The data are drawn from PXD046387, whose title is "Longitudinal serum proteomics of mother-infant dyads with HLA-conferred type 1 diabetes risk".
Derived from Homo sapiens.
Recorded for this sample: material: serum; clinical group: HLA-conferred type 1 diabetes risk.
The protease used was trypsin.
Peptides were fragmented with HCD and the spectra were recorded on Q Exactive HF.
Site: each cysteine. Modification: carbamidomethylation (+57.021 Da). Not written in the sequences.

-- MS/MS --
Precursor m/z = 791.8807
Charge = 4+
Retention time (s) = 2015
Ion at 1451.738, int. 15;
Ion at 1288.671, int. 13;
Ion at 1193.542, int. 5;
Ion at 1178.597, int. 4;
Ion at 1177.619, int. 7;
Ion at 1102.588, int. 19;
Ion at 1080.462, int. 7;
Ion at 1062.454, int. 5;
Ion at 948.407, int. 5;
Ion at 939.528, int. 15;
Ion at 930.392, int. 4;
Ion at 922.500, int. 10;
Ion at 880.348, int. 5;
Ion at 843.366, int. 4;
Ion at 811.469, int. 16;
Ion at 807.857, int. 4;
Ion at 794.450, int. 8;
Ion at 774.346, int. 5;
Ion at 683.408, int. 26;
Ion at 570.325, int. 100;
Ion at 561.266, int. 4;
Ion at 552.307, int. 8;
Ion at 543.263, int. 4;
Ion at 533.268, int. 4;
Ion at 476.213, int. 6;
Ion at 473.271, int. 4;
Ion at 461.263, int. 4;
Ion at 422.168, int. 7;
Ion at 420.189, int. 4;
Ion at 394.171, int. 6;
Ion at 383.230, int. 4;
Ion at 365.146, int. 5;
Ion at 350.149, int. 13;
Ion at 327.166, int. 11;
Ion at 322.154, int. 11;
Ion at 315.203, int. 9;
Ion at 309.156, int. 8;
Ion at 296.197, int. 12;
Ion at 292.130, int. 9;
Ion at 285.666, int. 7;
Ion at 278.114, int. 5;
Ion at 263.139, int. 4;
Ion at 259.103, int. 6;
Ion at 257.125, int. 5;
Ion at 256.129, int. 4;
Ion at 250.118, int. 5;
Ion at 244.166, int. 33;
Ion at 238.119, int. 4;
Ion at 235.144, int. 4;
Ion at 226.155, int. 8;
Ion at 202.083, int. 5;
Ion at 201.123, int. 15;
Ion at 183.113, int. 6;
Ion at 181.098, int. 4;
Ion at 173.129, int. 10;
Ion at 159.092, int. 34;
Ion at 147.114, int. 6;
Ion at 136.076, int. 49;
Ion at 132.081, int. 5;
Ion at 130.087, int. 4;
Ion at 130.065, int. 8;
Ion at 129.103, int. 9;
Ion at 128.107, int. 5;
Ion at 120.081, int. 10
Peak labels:
| m/z | ion |
|---|---|
| 147.11 | y1 +K |
| 244.17 | y2 +P |
| 315.20 | y3 +A |
| 473.27 | y5 +GT |
| 570.33 | y6 +P |
| 285.67 | y6^2+ |
| 683.41 | y7 +L |
| 811.47 | y8 +Q |
| 939.53 | y9 +Q |
| 1102.59 | y10 +Y |
| 1288.67 | y11 +W |
| 1451.74 | y12 +Y |
| 201.12 | b2 +VT |
| 561.27 | b5 +ISC |
| 1080.46 | b11 |
| 1193.54 | b12 +I |
| 129.10 | y1-18 |
| 130.09 | y1-17 |
| 226.16 | y2-18 |
| 922.50 | y9-17 |
| 461.26 | y9-18^2+ |
| 183.11 | b2-18 |
| 296.20 | b3-18 |
| 383.23 | b4-18 |
| 543.26 | b5-18 |
| 774.35 | b8-18 |
| 948.41 | b10-18 |
| 1062.45 | b11-18 |
| 173.13 | a2 |
| 202.08 | int. SN |
| 235.14 | int. YV-28 |
| 238.12 | int. PGT-18 |
| 250.12 | int. NY-28 |
| 256.13 | int. PGT |
| 257.13 | int. QQ |
| 259.10 | int. GSN |
| 263.14 | int. YV |
| 278.11 | int. NY |
| 292.13 | int. YQ |
| 322.15 | int. YW-28 |
| 327.17 | int. PGTA |
| 350.15 | int. YW |
| 365.15 | int. SNY |
| 420.19 | int. YQQ |
| 422.17 | int. GSNY |
| 533.27 | int. YQQL |
| 136.08 | imm(Y) |
| 159.09 | imm(W) |
ID: VTISCSGSSSNIGSNYVYWYQQLPGTAPK (99%)
Molecular formula: C140H210N36O46S | Monoisotopic mass: 3163.4921 Da | Precursor error: +0.5 ppm | Bond coverage: 15 of 28 | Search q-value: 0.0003 | Protein: Immunoglobulin lambda variable 1-47 (IGLV1-47, P01700) | Species: Homo sapiens | Order taken from the database: V1-T2, I3-C5, S6-N11, G13-V17, G25-T26